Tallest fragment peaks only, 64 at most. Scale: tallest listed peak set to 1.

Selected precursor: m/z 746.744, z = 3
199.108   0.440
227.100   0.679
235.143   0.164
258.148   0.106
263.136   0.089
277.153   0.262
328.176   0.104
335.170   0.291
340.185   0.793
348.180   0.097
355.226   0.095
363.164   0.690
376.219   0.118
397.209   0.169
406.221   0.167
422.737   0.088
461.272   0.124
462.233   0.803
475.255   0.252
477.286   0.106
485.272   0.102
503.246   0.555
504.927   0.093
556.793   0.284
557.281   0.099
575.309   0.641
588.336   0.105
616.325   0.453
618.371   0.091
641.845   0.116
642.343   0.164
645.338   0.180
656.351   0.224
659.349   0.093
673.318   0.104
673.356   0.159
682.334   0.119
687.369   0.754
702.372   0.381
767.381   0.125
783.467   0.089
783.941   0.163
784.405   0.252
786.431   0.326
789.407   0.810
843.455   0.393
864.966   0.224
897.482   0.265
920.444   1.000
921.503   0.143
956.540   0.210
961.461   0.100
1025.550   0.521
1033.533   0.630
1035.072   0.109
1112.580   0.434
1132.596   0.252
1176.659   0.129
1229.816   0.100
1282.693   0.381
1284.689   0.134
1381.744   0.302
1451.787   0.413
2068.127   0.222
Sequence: VAPELYIAVGISGAIQHLAGMK - 99%
Modified residues: none
Calculated mass: 2237.2242 Da
Matched intensity: 41%
Cleavages seen: 13 of 21
Source protein: Electron transfer flavoprotein subunit alpha, mitochondrial (Etfa, P13803)
Neutral mass: 2237.210 Da
Cleavage: one end was not made by the enzyme
Labelled peaks: 335.170: y3, 340.185: internal PEL, 397.209: b4, 461.272: internal LYIA, 503.246: internal PELY, 556.793: y11++, 616.325: internal PELYI, 641.845: y13++, 642.343: y13++ 13C, 656.351: y6, 673.356: b6, 687.369: internal PELYIA, 767.381: y7-NH3, 784.405: y7, 786.431: b7, 864.966: y17++, 897.482: y8, 921.503: y18++, 956.540: b9, 1025.550: y10, 1112.580: y11, 1282.693: y13, 1381.744: y14, 2068.127: y20

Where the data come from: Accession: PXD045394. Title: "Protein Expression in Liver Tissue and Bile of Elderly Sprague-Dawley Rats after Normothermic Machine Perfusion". The sample analysed here came from Rattus norvegicus. Sample details: strain: Sprague-Dawley; material: liver tissue. The proteins underwent trypsin digestion. The peptides were measured on impact II.